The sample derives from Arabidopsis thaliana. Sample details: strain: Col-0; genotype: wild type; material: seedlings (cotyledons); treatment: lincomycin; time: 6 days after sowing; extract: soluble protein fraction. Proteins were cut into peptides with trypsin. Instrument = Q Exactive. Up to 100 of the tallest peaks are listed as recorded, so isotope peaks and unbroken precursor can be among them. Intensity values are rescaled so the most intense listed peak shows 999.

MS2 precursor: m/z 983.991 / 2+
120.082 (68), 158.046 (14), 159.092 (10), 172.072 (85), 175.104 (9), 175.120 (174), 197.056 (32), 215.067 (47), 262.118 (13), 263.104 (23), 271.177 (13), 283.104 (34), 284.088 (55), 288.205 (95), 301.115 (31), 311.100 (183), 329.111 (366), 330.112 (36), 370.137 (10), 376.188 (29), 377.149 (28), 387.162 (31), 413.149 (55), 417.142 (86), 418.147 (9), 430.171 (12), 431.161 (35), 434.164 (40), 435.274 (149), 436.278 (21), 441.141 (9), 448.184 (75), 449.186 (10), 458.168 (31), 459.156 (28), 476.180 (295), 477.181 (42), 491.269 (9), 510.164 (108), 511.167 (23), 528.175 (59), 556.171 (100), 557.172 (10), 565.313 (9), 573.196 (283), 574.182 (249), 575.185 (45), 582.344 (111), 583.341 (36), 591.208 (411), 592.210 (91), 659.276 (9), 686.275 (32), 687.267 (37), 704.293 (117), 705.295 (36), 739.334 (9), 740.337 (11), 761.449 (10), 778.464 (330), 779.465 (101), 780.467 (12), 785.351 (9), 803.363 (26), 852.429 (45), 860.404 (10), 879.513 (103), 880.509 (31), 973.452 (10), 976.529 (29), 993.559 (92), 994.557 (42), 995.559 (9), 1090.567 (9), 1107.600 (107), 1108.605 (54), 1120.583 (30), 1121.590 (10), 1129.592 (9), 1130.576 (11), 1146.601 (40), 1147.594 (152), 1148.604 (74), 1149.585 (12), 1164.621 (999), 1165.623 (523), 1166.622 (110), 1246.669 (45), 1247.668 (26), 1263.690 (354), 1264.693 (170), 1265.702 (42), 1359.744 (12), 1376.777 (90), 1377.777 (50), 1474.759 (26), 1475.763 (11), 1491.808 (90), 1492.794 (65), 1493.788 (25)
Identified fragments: 175.120: y1 +R | 288.205: y2 +I | 435.274: y3 +F | 582.344: y4 +F | 778.464: y6 +PV | 879.513: y7 +T | 993.559: y8 +N | 1107.600: y9 +N | 1164.621: y10 +G | 1263.690: y11 +V | 1376.777: y12 +L | 1491.808: y13 +D | 158.046: b1 +[+27.9949]-E | 215.067: b2 +G | 329.111: b3 +N | 476.180: b4 +F | 591.208: b5 +D | 704.293: b6 +L | 803.363: b7 +V | 271.177: y2-NH3 | 565.313: y4-NH3 | 976.529: y8-NH3 | 1090.567: y9-NH3 | 1147.594: y10-NH3 | 1246.669: y11-NH3 | 1359.744: y12-NH3 | 197.056: b2-H2O | 311.100: b3-H2O | 458.168: b4-H2O | 459.156: b4-NH3 | 573.196: b5-H2O | 574.182: b5-NH3 | 687.267: b6-NH3 | 785.351: b7-H2O | 301.115: a3 | 448.184: a4 | 172.072: GN internal | 262.118: NF internal | 263.104: FD internal | 376.188: FDL internal | 377.149: NFD internal | 387.162: GNNT internal | 491.269: PVFF internal | 120.082: imm F | 330.112: b3 isotope | 436.278: y3 isotope | 449.186: a4 isotope | 477.181: b4 isotope | 575.185: b5-NH3 isotope | 592.210: b5 isotope | 705.295: b6 isotope | 779.465: y6 isotope | 780.467: y6 2nd isotope | 880.509: y7 isotope | 994.557: y8 isotope | 995.559: y8 2nd isotope | 1108.605: y9 isotope | 1148.604: y10-NH3 isotope | 1165.623: y10 isotope | 1166.622: y10 2nd isotope | 1247.668: y11-NH3 isotope | 1264.693: y11 isotope | 1265.702: y11 2nd isotope | 1377.777: y12 isotope
Candidate: [+27.9949]-EGNFDLVGNNTPVFFIR (prob. 80%)
Observed mass: 1965.967 Da